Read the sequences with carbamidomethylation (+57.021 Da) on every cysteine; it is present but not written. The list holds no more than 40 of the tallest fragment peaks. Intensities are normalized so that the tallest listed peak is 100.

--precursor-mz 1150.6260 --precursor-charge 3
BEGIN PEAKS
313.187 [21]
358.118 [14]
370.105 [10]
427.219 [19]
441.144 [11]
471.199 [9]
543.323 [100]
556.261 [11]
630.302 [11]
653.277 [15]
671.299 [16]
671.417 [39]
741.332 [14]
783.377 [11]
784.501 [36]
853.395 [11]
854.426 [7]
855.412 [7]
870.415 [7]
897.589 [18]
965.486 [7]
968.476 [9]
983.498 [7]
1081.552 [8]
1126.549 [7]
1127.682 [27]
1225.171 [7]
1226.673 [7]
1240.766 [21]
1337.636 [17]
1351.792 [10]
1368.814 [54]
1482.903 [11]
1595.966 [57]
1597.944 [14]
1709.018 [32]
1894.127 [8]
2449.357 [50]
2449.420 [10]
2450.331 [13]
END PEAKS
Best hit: QALCGGTISIPTIDEGQINIQLTEIIKPGITR (high)
Modified residues: only the fixed ones; Elemental formula: C150H257N41O49S; Calculated mass: 3448.8600 Da; Error: -1.1 ppm; Bonds covered: 12 of 31; Source protein: DnaJ homolog subfamily B member 13 (G4VQD2); Protein positions: 259-290; Order taken from the database: Q1-L3, C4-I10, P11-E15, G16-Q17, N19-I20, T23-E24, P28-R32
Peaks accounted for:
- b3, 313.187
- internal PTID, 427.219
- y5, 543.323
- internal PTIDE, 556.261
- y6, 671.417
- b8-18, 783.377
- y7, 784.501
- b9-18, 870.415
- y8, 897.589
- b10-18, 983.498
- b11-17, 1081.552
- y10, 1127.682
- y22^2, 1225.171
- y11, 1240.766
- y12-17, 1351.792
- y12, 1368.814
- y14, 1595.966
- y15, 1709.018
- y17, 1894.127
- y22, 2449.357

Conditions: Species sampled: Schistosoma mansoni. The sample: material: male head; time: adult, 45 days after mouse infection; sex: male. The proteins had been digested by trypsin.